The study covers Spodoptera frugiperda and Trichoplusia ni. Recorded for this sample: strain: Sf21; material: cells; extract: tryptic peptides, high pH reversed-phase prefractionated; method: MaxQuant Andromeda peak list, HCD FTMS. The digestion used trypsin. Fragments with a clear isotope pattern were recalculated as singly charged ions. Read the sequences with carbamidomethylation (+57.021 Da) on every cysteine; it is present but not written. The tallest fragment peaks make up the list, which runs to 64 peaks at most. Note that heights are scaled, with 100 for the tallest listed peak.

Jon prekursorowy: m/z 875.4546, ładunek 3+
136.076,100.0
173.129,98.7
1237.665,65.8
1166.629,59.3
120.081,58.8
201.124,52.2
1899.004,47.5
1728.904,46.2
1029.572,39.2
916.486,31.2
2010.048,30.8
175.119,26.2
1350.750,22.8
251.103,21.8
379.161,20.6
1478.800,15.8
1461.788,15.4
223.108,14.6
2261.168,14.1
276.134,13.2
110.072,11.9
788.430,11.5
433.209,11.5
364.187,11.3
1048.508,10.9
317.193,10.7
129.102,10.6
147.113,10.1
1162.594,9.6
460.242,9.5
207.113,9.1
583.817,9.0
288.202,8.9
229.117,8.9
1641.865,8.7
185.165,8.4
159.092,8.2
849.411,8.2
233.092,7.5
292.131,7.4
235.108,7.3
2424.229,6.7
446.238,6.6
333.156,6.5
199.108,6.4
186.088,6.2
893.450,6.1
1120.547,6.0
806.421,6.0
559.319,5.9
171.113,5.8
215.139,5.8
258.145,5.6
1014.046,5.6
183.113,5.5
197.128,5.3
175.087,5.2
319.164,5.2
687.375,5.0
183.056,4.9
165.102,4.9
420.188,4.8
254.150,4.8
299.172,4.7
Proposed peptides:
  SIYSFQGISYQIAHLQTQLEAAR [secure, 99%]
Mods: none
Elemental formula: C118H182N32O36
Calculated mass: 2623.3395 Da
Error: +1.0 ppm
Backbone bonds with an ion: 18 of 22
Protein: Short/branched chain specific acyl-CoA dehydrogenase, mitochondrial (LOC118276297, A0A2H1WIL0)
Position in protein: 309-331
Observed mass: 2623.342 Da
Residues whose order the peaks leave open: S1-I2, S4-F5, G7-I8
Ion assignments: y1 = 175.12; y3 = 317.19; y4 = 446.24; y5 = 559.32; y6 = 687.38; y7 = 788.43; y8 = 916.49; y9 = 1029.57; y10 = 1166.63; y10(2+) = 583.82; y11 = 1237.67; y12 = 1350.75; y13 = 1478.80; y14 = 1641.87; y15 = 1728.90; y17 = 1899.00; y18(2+) = 1014.05; y20 = 2261.17; y21 = 2424.23; b2 = 201.12; b3 = 364.19; y13-NH3 = 1461.79; y18-NH3 = 2010.05; b2-H2O = 183.11; b4-H2O = 433.21; a2 = 173.13; internal GI = 171.11; internal QG = 186.09; internal SF-CO = 207.11; internal YS-CO = 223.11; internal YS-H2O = 233.09; internal SF = 235.11; internal YS = 251.10; internal GIS = 258.15; internal FQ = 276.13; internal YQ = 292.13; internal QGI = 299.17; internal FQG = 333.16; internal SYQ = 379.16; internal SFQG = 420.19; immonium H = 110.07; immonium F = 120.08; immonium Y = 136.08